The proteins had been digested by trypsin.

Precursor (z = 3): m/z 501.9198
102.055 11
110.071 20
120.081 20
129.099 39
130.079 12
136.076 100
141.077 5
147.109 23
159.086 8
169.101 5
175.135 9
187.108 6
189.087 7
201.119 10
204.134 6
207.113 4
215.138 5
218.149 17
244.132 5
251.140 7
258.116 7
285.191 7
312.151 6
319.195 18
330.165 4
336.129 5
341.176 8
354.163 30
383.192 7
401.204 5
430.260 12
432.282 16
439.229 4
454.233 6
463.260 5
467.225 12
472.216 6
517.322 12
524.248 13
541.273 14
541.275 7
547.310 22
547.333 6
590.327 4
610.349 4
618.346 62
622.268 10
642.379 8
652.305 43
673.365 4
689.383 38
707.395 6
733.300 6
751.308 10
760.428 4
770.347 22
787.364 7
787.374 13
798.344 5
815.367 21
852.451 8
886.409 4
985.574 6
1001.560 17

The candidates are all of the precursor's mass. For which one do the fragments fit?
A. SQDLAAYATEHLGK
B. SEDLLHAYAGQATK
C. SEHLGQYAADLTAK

C (SEHLGQYAADLTAK). Matching the b and y ions to the spectrum gives 1 for A, 1 for B and 12 for C.

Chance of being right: 99%
Assignments:
102.06 immonium E
110.07 immonium H
136.08 immonium Y
189.09 a2
215.14 internal LT
218.15 y2
319.20 y3
330.17 internal DLT
336.13 b3-H2O
401.20 internal ADLT
432.28 y4
439.23 a4
467.23 b4
524.25 b5
547.31 y5
618.35 y6
652.31 b6
689.38 y7
787.37 a7
798.34 b7-NH3
815.37 b7
852.45 y8
886.41 b8